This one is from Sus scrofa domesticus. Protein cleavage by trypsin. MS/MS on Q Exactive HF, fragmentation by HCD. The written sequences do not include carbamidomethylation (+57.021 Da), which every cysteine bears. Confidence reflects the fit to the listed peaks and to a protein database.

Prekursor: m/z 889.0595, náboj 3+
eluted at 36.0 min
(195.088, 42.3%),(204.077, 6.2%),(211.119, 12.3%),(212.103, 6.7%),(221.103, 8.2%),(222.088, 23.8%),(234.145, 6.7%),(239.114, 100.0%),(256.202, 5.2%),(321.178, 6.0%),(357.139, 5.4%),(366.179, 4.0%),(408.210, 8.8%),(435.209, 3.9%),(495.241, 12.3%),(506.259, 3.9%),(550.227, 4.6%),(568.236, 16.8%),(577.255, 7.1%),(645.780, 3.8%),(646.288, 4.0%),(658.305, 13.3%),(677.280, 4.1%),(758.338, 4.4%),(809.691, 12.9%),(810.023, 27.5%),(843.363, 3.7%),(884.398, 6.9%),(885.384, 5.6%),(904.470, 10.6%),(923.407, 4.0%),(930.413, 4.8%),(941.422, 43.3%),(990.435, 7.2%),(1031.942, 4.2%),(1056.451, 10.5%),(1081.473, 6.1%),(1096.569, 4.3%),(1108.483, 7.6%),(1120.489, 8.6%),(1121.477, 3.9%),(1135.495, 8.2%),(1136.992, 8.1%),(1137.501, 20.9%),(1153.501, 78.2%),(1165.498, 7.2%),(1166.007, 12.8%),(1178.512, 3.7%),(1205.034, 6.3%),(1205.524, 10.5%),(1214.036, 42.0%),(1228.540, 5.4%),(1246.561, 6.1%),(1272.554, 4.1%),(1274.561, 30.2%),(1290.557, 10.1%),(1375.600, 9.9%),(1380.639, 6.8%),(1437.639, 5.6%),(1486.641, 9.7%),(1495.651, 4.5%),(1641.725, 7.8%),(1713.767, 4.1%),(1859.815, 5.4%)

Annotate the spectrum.
234.15 (y_2) | 321.18 (y_3) | 408.21 (y_4) | 495.24 (y_5) | 658.31 (y_6) | 884.40 (y_8) | 941.42 (y_9) | 1056.45 (y_10) | 1153.50 (y_11) | 577.26 (y_11++) | 1290.56 (y_12) | 645.78 (y_12++) | 1437.64 (y_13) | 1641.73 (y_15) | 1859.82 (y_17) | 930.41 (y_17++) | 1108.48 (y_21++) | 1136.99 (y_22++) | 1165.50 (y_23++) | 1214.04 (y_24++) | 809.69 (y_24+++) | 239.11 (b_2) | 1081.47 (b_12) | 1228.54 (b_13) | 1375.60 (b_14) | 923.41 (y_9-H2O) | 1135.50 (y_11-H2O) | 1272.55 (y_12-H2O) | 1205.03 (y_24-H2O++) | 1205.52 (y_24-NH3++) | 221.10 (b_2-H2O) | 1120.49 (b_22-H2O++) | 211.12 (a_2) | 212.10 (PGG internal) | 357.14 (PGSD internal) | 366.18 (PGGPG internal) | 646.29 (y_12++ isotope) | 810.02 (y_24+++ isotope) | 1137.50 (y_22++ isotope) | 1166.01 (y_23++ isotope)

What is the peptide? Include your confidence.
* THPGGPGSDFAGFFHPDGPEYSSSSK: 0.99